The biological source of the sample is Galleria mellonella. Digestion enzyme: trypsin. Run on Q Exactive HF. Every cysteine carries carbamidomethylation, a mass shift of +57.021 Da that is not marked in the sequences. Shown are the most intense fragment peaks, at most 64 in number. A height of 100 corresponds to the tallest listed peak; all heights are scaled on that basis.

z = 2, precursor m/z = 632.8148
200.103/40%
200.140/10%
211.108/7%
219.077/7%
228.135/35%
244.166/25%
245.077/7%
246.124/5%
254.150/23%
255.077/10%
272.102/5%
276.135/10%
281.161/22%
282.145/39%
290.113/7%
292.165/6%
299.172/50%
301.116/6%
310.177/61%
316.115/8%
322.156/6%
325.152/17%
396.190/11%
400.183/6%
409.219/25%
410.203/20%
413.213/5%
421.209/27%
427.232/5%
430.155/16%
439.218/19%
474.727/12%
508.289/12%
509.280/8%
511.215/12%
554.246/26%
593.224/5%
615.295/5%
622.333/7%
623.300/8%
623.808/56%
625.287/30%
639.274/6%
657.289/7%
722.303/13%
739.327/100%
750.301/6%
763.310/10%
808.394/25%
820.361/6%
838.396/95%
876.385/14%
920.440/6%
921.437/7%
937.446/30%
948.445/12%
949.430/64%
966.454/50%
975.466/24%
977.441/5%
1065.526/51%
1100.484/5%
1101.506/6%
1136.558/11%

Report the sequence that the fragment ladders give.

The precursor at m/z 632.8148 with charge 2+ has a neutral mass of 1263.615 Da.

y series, C-terminal residue first, counted from water plus a proton (19.018):
y2 310.177: +291.159 = a gap that may be K + Y (this step gives no order)
y3 439.218: +129.041 = E
y4 554.246: +115.028 = possibly D
y5 625.287: +71.041 = A
y6 739.327: +114.040 = N
y7 838.396: +99.069 = V
y8 966.454: +128.058 = Q
y9 1065.526: +99.072 = V
y10 1136.558: +71.032 = A
Last y ion to whole peptide (MH+): 128.06 = Q

b ladder as read from the N-terminus, with a proton (1.007) as the base:
b2 200.103: +199.096 = a gap that may be A + Q (this step gives no order)
b3 299.172: +99.069 = V
b4 427.232: +128.060 = Q

Sequence with mass gaps: QAVQVNA<gap 115.028>E<gap 291.159>.

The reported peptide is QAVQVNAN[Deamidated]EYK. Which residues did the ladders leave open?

N[Deamidated] accounts for the 115.028 gap (calc. 115.027).
YK accounts for the 291.159 gap (calc. 291.158).
Its calculated mass is 1263.610 Da, and the precursor gives 1263.615.

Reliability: high, 99%
Annotated peaks: 310.177 y2, 439.218 y3, 554.246 y4, 625.287 y5, 739.327 y6, 838.396 y7, 966.454 y8, 1065.526 y9, 1136.558 y10, 200.103 b2, 299.172 b3, 427.232 b4, 292.165 y2-H2O, 421.209 y3-H2O, 722.303 y6-NH3, 948.445 y8-H2O, 949.430 y8-NH3, 474.727 y8-H2O++, 281.161 b3-H2O, 282.145 b3-NH3, 409.219 b4-H2O, 410.203 b4-NH3, 508.289 b5-H2O, 622.333 b6-H2O, 808.394 b8-H2O, 937.446 b9-H2O, 623.808 precursor-H2O++, 200.140 internal-VQ-CO, 228.135 internal-VQ, 245.077 internal-N[Deamidated]E, 301.116 internal-NAN[Deamidated], 316.115 internal-AN[Deamidated]E, 400.183 internal-VNAN[Deamidated], 413.213 internal-QVNA, 430.155 internal-NAN[Deamidated]E